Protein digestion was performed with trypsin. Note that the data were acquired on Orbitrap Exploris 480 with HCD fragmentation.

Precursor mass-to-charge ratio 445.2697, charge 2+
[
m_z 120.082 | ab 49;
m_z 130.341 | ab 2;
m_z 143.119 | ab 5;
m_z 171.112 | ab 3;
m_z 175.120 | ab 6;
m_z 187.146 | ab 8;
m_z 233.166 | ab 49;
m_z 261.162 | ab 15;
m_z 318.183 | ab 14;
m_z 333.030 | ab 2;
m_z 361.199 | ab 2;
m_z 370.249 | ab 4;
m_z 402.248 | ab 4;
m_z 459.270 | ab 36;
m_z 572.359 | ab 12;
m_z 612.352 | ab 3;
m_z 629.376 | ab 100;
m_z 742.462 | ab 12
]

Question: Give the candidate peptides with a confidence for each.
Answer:
- FLGIGGIGR (confidence 99%)

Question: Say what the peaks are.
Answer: 175.120: y1; 402.248: y4; 459.270: y5; 572.359: y6; 629.376: y7; 742.462: y8; 261.162: b2; 318.183: b3; 612.352: y7-NH3; 233.166: a2; 143.119: int(LG-CO); 171.112: int(LG); 120.082: imm F

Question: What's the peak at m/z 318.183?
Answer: The ion b3 accounts for m/z 318.183: the first 3 residues (FLG), charge 1+.